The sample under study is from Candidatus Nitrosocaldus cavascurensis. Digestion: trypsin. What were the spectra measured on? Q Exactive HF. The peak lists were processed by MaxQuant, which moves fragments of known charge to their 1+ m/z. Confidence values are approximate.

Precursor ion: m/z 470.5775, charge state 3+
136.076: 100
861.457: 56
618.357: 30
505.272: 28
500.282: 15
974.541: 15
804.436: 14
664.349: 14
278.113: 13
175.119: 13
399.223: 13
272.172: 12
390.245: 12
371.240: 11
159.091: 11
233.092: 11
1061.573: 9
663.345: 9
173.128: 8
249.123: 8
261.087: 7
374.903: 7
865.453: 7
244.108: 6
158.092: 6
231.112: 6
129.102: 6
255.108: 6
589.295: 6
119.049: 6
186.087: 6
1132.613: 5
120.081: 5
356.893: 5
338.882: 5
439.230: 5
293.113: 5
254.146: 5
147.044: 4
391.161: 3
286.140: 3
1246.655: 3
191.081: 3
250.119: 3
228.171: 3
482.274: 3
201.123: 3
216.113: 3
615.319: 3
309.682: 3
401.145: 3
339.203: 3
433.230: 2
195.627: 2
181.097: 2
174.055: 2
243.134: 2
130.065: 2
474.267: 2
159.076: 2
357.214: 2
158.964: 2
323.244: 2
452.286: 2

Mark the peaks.
136.08  immonium Y
158.09  y1-NH3
159.08  int AS
159.09  immonium W
173.13  int SI-CO
175.12  y1
186.09  int NA
195.63  y3++
201.12  int SI
216.11  int GW-CO
244.11  int GW
250.12  a2
261.09  b2-NH3
278.11  b2
309.68  y5++
390.25  y3
505.27  y4
615.32  y11-NH3++
618.36  y5
804.44  y6
861.46  y7
974.54  y8
1061.57  y9
1132.61  y10
1246.66  y11

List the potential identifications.
YNASIGWIDSKR (0.99)

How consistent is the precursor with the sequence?
Taking 470.5772 as the calculated m/z, the error equals +0.5 ppm.

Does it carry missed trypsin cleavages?
1, located after K11.